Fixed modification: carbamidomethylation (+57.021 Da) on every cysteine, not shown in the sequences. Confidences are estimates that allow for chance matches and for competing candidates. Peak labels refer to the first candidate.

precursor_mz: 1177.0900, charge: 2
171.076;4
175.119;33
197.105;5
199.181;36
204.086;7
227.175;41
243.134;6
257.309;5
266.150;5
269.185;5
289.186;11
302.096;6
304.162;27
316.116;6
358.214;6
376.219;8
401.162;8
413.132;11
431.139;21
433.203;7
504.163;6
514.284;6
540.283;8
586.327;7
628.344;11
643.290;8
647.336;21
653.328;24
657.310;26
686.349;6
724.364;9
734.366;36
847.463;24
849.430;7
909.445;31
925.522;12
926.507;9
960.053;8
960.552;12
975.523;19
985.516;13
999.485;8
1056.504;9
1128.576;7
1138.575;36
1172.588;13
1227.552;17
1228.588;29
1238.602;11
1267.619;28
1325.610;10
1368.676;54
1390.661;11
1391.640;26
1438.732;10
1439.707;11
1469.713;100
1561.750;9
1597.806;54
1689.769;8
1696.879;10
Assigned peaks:
175.119	y1 +R
304.162	y2 +E
433.203	y3 +E
647.336	y5 +TL
734.366	y6 +S
1138.575	y9 +YQL
1267.619	y10 +E
1368.676	y11 +T
1469.713	y12 +T
1597.806	y13 +K
1696.879	y14 +V
999.485	y17++ +GED
227.175	b2 +LL
657.310	b6
985.516	b9 +VKT
199.181	a2
243.134	internal-LE
302.096	internal-GED
316.116	internal-EGE
431.139	internal-EGED
Rank 1: LLEGEDVKTTEYQLSTLEER - firm, 99%
PTMs: none
Calculated mass: 2352.1697 Da
Share of listed intensity explained: 55%
Backbone bonds with an ion: 13 of 19
Protein match: Keratin, type I cytoskeletal 20 (KRT20, P35900)
Protein's organism: Homo sapiens
Observed mass: 2352.165 Da

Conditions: Species of origin: Homo sapiens. Cleavage enzyme: trypsin. How were the ions fragmented? By HCD.